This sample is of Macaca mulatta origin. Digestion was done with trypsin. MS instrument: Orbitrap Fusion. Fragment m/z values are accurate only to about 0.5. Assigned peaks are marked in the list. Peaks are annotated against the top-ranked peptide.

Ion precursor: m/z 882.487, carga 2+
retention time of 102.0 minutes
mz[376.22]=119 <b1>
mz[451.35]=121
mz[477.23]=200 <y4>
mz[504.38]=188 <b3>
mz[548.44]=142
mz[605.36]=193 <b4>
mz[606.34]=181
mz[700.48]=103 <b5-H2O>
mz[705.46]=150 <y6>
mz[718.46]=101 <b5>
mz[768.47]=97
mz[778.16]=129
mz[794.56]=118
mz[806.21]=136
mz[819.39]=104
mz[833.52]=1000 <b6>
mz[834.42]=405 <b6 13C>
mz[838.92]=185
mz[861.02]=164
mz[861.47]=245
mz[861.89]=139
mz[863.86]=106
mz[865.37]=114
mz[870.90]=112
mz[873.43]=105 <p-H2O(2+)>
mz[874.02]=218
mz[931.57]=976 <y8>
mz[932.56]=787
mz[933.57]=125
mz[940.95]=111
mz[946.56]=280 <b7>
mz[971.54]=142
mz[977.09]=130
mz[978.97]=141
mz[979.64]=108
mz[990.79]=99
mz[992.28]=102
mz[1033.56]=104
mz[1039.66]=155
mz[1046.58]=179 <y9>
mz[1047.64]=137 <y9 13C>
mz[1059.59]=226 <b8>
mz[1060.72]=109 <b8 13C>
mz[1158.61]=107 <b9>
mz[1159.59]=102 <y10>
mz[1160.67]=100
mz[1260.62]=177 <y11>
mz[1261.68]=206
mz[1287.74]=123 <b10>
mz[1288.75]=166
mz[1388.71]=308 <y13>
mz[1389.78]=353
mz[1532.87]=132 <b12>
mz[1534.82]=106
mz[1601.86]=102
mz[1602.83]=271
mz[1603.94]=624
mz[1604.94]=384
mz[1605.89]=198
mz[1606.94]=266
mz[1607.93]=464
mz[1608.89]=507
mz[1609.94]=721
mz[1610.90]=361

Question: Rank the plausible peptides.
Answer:
1) [+304.2071]-AGATLDLLVENMGR (99%)

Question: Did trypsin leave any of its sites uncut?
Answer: No.

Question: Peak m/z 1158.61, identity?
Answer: m/z 1158.61, ion b9, the first 9 residues (AGATLDLLV), charge 1+.

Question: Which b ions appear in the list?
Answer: b1, b3, b4, b5, b6, b7, b8, b9, b10 and b12.

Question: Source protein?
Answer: Beta-galactosidase (GLB1, A0A1D5RDB4), residues 526 to 539.